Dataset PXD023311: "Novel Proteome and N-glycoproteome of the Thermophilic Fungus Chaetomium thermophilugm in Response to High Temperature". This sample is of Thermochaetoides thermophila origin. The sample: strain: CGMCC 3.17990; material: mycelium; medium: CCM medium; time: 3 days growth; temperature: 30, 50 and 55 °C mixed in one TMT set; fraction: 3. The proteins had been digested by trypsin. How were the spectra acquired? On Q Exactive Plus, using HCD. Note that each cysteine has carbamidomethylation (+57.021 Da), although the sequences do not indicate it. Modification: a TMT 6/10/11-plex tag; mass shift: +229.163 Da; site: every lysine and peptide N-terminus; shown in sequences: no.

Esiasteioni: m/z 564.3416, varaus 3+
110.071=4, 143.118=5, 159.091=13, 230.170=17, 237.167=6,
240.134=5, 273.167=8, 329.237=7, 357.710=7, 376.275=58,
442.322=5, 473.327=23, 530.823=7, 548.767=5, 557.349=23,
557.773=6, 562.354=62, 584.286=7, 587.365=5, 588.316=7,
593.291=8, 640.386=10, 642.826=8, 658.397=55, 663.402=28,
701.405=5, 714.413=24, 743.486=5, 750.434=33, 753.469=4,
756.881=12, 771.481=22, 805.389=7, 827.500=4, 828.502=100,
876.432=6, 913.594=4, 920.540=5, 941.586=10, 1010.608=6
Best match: VIDTLGLSTWK, probability 99%
Elemental formula: C73[13C]8H133N15[15N]2O21; Theoretical neutral mass: 1690.0071 Da; Precursor error: -2.4 ppm; Bond coverage: 10 of 10; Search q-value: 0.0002; Protein: Carboxypeptidase M14A (CTHT_0018930, G0S2Y4); Position in protein: 52-62; Organism: Chaetomium thermophilum; Precursor neutral mass: 1690.003 Da; Order taken from the database: none
Peak annotations: y1 (376.28) | y2 (562.35) | y3 (663.40) | y4 (750.43) | y6 (920.54) | b1 (329.24) | b2 (442.32) | b3 (557.35) | b4 (658.40) | b5 (771.48) | b6 (828.50) | b7 (941.59) | y2-NH3++ (273.17) | b4-H2O (640.39) | b5-H2O (753.47) | b8-H2O (1010.61) | a5 (743.49) | a7 (913.59) | imm W (159.09) | intact tag (230.17)